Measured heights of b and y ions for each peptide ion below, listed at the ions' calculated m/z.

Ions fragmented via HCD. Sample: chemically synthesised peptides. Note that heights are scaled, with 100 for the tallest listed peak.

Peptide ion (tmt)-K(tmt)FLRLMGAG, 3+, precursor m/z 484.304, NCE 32
(147.076 82.3) [y2]
(204.098 29.4) [y3]
(294.218 76.5) [b1 2+]
(367.752 70.6) [b2 2+]
(424.294 47.1) [b3 2+]
(502.344 29.4) [b4 2+]
(624.407 29.4) [b6 2+]
(652.917 100.0) [b7 2+]
(688.436 17.6) [b8 2+]
(717.408 35.3) [y7]
(864.476 64.7) [y8]

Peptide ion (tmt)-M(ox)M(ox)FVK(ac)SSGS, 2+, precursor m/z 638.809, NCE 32
(106.050 10.0) [y1]
(163.071 29.0) [y2]
(250.103 18.0) [y3]
(337.135 21.0) [y4]
(377.206 7.0) [b1]
(470.745 17.0) [b5 2+]
(507.241 11.0) [y5]
(514.261 12.0) [b6 2+]
(524.241 16.0) [b2]
(557.777 3.0) [b7 2+]
(671.309 44.0) [b3]
(770.378 100.0) [b4]
(940.483 50.0) [b5]
(1027.515 15.0) [b6]

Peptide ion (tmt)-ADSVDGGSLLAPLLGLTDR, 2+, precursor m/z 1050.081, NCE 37
(175.119 80.0) [y1]
(290.146 6.0) [y2]
(301.207 28.0) [b1]
(391.194 8.0) [y3]
(416.234 100.0) [b2]
(503.266 46.0) [b3]
(504.278 9.0) [y4]
(561.299 18.0) [y5]
(602.335 24.0) [b4]
(674.383 9.0) [y6]
(717.362 98.0) [b5]
(774.383 9.0) [b6]
(787.467 2.0) [y7]
(831.405 12.0) [b7]
(884.520 41.0) [y8]
(918.437 25.0) [b8]
(955.557 22.0) [y9]
(1031.521 30.0) [b9]
(1068.641 12.0) [y10]
(1144.605 30.0) [b10]
(1181.725 7.0) [y11]
(1215.642 31.0) [b11]
(1268.757 5.0) [y12]
(1325.779 5.0) [y13]
(1382.800 55.0) [y14]
(1425.779 2.0) [b13]
(1497.827 14.0) [y15]
(1538.863 1.0) [b14]
(1596.896 3.0) [y16]
(1683.928 11.0) [y17]
(1798.954 2.0) [y18]

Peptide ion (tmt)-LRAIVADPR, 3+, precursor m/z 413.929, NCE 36
(175.119 37.0) [y1]
(250.181 7.0) [b2 2+]
(272.172 100.0) [y2]
(285.700 5.0) [b3 2+]
(342.242 7.0) [b4 2+]
(343.254 2.0) [b1]
(391.776 9.0) [b5 2+]
(427.295 10.0) [b6 2+]
(484.808 42.0) [b7 2+]
(570.393 1.0) [b3]
(683.477 3.0) [b4]
(782.545 2.0) [b5]
(853.582 2.0) [b6]

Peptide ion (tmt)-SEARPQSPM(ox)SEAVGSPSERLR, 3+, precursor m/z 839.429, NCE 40
(175.119 31.2) [y1]
(222.656 9.4) [y3 2+]
(288.203 21.9) [y2]
(317.202 9.4) [b1]
(337.195 15.6) [b4 2+]
(379.219 9.4) [y6 2+]
(422.735 6.2) [y7 2+]
(444.304 18.8) [y3]
(446.245 28.1) [b2]
(449.751 12.5) [b6 2+]
(451.246 9.4) [y8 2+]
(493.267 15.6) [b7 2+]
(500.780 9.4) [y9 2+]
(517.282 12.5) [b3]
(536.299 15.6) [y10 2+]
(600.820 9.4) [y11 2+]
(644.336 6.2) [y12 2+]
(673.383 12.5) [b4]
(723.348 12.5) [b11 2+]
(757.432 12.5) [y6]
(758.867 12.5) [b12 2+]
(766.380 100.0) [y14 2+]
(844.464 12.5) [y7]
(880.428 6.2) [b15 2+]
(901.485 28.1) [y8]
(985.526 6.2) [b7]
(1000.553 6.2) [y9]
(1171.584 6.2) [b20 2+]
(1200.633 9.4) [y11]
(1287.665 6.2) [y12]

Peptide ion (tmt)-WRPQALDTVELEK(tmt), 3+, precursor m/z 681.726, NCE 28
(376.276 21.4) [y1]
(505.318 21.4) [y2]
(548.809 100.0) [b7 2+]
(599.333 14.3) [b8 2+]
(618.402 21.4) [y3]
(648.867 28.6) [b9 2+]
(713.388 35.7) [b10 2+]
(747.445 21.4) [y4]
(769.930 14.3) [b11 2+]
(834.451 7.1) [b12 2+]
(947.561 21.4) [y6]

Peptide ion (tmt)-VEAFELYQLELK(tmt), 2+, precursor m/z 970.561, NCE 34
(329.239 45.0) [b1]
(376.276 66.0) [y1]
(458.281 71.0) [b2]
(489.360 56.0) [y2]
(529.318 51.0) [b3]
(618.402 37.0) [y3]
(676.387 39.0) [b4]
(731.486 34.0) [y4]
(805.429 100.0) [b5]
(806.445 32.0) [y11 2+]
(859.545 25.0) [y5]
(918.513 77.0) [b6]
(1022.608 35.0) [y6]
(1081.577 43.0) [b7]
(1135.692 21.0) [y7]
(1209.635 37.0) [b8]
(1264.735 15.0) [y8]
(1322.719 16.0) [b9]
(1411.803 12.0) [y9]
(1451.762 21.0) [b10]
(1482.841 12.0) [y10]
(1564.846 7.0) [b11]
(1611.883 15.0) [y11]

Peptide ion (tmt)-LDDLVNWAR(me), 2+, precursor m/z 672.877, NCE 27
(189.135 52.0) [y1]
(343.254 25.0) [b1]
(446.251 6.0) [y3]
(458.281 55.0) [b2]
(560.294 7.0) [y4]
(573.308 100.0) [b3]
(659.362 9.0) [y5]
(686.392 14.0) [b4]
(772.446 84.0) [y6]
(785.461 18.0) [b5]
(887.473 38.0) [y7]
(899.504 32.0) [b6]
(1002.500 23.0) [y8]
(1085.583 12.0) [b7]
(1156.620 32.0) [b8]